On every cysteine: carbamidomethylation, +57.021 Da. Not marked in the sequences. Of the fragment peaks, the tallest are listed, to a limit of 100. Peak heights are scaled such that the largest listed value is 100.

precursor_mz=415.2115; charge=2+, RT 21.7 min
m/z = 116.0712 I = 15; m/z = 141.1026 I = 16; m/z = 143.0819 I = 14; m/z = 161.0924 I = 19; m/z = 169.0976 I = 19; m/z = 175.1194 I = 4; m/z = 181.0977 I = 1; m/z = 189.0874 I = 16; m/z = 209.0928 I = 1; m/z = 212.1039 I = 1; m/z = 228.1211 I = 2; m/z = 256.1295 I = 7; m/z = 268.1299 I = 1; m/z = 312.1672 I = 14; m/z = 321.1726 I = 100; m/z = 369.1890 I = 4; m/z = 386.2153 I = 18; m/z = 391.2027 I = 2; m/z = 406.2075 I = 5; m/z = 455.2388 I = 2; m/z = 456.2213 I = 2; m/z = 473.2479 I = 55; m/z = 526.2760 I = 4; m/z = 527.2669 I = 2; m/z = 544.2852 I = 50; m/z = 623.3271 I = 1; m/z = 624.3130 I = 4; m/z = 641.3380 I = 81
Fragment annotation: 321.17: y6(2+); 641.34: y6; 473.25: y4; 544.29: y5; 161.09: a2; 169.10: int. PA; 386.22: y3; 189.09: b2; 141.10: int. PA-CO; 312.17: y6-H2O(2+); 256.13: int. PAS; 406.21: parent-H2O(2+); 369.19: y3-NH3; 526.28: y5-H2O; 175.12: y1; 624.31: y6-NH3; 456.22: y4-NH3; 228.12: y4-H2O(2+); 455.24: y4-H2O; 268.13: b3-H2O; 623.33: y6-H2O; 212.10: int. PN
Likeliest peptide: STPASPNR
Conf.: 99%
Other possibilities: n/a
Molecular formula: C33H56N12O13; Calculated monoisotopic mass: 828.4090 Da; From protein: Guanine nucleotide exchange factor for Rab-3A (RAB3IL1, Q8TBN0); Residues: 164-171; Observed mass: 828.408 Da

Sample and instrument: Origin (species): Homo sapiens. Peptide fragmentation: HCD.